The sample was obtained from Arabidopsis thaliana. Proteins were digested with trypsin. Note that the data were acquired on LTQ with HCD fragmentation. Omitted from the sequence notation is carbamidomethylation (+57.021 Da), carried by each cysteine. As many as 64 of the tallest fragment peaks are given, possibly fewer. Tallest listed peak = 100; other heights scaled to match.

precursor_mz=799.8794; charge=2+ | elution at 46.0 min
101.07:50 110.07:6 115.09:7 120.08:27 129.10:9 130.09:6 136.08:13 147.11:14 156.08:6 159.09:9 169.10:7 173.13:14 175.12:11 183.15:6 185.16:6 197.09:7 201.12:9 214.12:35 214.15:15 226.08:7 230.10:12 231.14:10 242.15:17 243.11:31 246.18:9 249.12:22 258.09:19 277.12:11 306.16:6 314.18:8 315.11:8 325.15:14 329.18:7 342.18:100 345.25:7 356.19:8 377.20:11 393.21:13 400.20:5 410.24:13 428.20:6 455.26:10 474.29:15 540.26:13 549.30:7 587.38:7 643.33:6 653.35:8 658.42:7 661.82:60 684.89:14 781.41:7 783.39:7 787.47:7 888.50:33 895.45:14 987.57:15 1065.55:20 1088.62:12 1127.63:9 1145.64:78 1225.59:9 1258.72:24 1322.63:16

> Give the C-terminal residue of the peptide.
R = arginine.

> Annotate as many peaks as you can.
y1 +R	175.12
y2 +M	306.16
y3 +A	377.20
y4 +Y	540.26
y5 +L	653.35
y6 +Q	781.41
y7 +N	895.45
y9 +GL	1065.55
y10 +C	1225.59
y11 +P	1322.63
y11²⁺	661.82
b2 +FE	277.12
a2	249.12
internal PCG	315.11
internal LNQ	356.19
internal PCGL	428.20
Imm-Q	101.07
Imm-F	120.08
Imm-Y	136.08

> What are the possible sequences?
FEPCGLNQLYAMR
Reliability: very strong
Probably co-isolated: VNQIGTVTEAIEVVK, 2+, precursor 800.45. Ions: y1 147.11, b2 214.12, y2 246.18, b3 342.18, y3 345.25, b4 455.26, y4 474.29, y5 587.38, y6 658.42, y8 888.50, y9 987.57, y10 1088.62, y11 1145.64, y12 1258.72